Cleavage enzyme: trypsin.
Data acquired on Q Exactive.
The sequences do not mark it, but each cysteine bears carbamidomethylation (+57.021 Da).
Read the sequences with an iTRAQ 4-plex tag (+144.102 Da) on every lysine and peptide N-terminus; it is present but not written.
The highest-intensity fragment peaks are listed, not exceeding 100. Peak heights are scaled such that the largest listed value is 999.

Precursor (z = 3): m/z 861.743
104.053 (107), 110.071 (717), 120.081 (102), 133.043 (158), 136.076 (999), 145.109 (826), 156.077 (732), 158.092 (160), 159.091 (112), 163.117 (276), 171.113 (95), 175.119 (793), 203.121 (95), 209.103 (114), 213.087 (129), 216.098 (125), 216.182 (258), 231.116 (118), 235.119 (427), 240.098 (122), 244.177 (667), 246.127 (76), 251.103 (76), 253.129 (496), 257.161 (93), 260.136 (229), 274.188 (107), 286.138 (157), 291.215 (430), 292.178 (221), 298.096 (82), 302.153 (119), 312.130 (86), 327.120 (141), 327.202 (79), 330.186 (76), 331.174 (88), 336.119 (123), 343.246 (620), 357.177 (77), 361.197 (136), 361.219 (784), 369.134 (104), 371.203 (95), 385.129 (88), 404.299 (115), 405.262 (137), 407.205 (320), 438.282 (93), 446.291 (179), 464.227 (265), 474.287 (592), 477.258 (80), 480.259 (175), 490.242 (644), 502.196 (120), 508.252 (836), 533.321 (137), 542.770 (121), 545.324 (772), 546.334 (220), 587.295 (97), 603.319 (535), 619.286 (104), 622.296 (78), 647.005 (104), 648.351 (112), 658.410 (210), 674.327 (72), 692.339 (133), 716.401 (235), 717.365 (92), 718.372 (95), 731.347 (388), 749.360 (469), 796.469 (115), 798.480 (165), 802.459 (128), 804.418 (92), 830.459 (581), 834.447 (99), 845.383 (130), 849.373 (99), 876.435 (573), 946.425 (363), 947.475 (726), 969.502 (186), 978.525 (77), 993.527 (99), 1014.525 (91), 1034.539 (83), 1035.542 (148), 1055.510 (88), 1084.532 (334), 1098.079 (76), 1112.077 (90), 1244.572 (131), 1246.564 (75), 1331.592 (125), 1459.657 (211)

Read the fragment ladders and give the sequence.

The precursor is at m/z 861.743, its charge is 3+, and its neutral mass is 2582.207 Da.

y series from the C-terminal end, starting value H2O + H+ (19.018):
y1 175.119: +156.101 = R
y2 274.188: +99.069 = V
y? 603.319: +329.131 = a gap (residues unknown)
y? 716.401: +113.082 = L/I
y? 876.435: +160.034 = C(+57.02)
y? 947.475: +71.040 = A
y? 1084.532: +137.057 = H
y? 1244.572: +160.040 = C(+57.02)
y? 1331.592: +87.020 = S
y? 1459.657: +128.065 = possibly Q, or A + G
End of the y ladder to MH+: 1123.56 = a gap (residues unknown)

b-ion series, N-terminus onward, starting at 1.007 (a proton):
b1 244.177: +243.170 = V with the terminal +144.10
b2 343.246: +99.069 = V
b3 474.287: +131.041 = M
b4 545.324: +71.037 = A
b5 658.410: +113.086 = L/I
b7 830.459: +172.049 = possibly D + G
b8 993.527: +163.068 = Y

b 993.527 plus y 1459.657 differs from the neutral mass plus two protons by 131.04 = M

These singly charged ions give only part of the sequence: VVMAL<gap 172.049>YM<gap 128.065>SCHACL<gap 329.131>VR. L is written for L/I.

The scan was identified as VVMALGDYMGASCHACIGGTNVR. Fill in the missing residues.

The gap of 172.049 is GD, calculated 172.048.
The gap of 128.065 is GA, calculated 128.059.
The gap of 329.131 is GGTN, calculated 329.134.
The peptide's calculated mass is 2582.198 Da.

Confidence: 99%
Ion assignments: imm. M 104.053, imm. H 110.071, imm. C(cam) 133.043, imm. Y 136.076, whole tag 145.109, y1-NH3 158.092, internal LG 171.113, y1 175.119, internal VM-CO 203.121, internal HA 209.103, internal TN 216.098, a1 216.182, internal VM 231.116, b1 244.177, y2-NH3 257.161, y2 274.188, internal LGD 286.138, internal CH 298.096, internal VMA 302.153, internal GDY 336.119, b2 343.246, internal ALGD 357.177, internal CHA 369.134, y3-NH3 371.203, internal SCH 385.129, a3 446.291, b3 474.287, y10++ 542.770, b4 545.324, y6 603.319, b5 658.410, y7 716.401, a7 802.459, b7 830.459, b15-H2O++ 845.383, y8 876.435, y9 947.475, b8 993.527, y10 1084.532, y11 1244.572, y12 1331.592, y14 1459.657